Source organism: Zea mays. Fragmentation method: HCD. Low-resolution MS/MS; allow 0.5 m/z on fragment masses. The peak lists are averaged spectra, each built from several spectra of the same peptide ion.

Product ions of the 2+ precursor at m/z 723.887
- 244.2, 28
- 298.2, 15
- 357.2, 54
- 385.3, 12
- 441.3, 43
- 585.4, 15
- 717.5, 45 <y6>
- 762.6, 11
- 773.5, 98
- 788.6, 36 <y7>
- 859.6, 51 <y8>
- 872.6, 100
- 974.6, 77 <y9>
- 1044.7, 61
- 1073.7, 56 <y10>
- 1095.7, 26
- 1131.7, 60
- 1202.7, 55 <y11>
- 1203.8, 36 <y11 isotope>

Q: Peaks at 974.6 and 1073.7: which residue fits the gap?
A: The interval measures 99.1 and matches valine (V), residue mass 99.1.

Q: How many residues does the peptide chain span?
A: It contains 13 residues.

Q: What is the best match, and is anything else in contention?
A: FPEVDAAVMIQVK
P(correct): 99%